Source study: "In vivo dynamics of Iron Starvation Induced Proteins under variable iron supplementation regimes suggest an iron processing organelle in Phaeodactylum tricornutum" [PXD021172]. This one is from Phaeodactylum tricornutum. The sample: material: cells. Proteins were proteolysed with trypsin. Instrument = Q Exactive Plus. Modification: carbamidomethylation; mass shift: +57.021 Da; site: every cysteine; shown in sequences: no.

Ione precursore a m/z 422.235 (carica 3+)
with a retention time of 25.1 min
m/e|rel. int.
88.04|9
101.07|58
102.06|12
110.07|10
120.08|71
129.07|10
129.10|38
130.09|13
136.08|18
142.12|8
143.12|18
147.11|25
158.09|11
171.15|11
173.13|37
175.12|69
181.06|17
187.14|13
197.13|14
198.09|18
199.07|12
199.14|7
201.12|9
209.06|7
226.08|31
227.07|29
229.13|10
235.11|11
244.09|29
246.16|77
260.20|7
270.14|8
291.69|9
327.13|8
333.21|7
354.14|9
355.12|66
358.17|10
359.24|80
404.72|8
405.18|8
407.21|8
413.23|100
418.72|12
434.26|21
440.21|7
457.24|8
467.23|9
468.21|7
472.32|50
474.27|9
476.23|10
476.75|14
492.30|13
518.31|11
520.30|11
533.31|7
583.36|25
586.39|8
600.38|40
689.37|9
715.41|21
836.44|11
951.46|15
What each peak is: 88.04 is D immonium; 101.07 is Q immonium; 120.08 is F immonium; 129.10 is y1-H2O; 130.09 is y1-NH3; 147.11 is y1; 333.21 is y3; 358.17 is b3; 407.21 is b7-H2O++; 434.26 is y4; 440.21 is b4-NH3; 457.24 is b4
Matches: {"KNDVQFVTSVK": "90%"}
Modified residues: none; Molecular formula: C56H93N15O18; Calculated monoisotopic mass: 1263.6823 Da; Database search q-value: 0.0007; Protein match: Mechanosensitive ion channel MscS domain-containing protein (PTTT1_LOCUS48479, A0A8J9XC54); Position in protein: 376-386; Observed mass: 1263.683 Da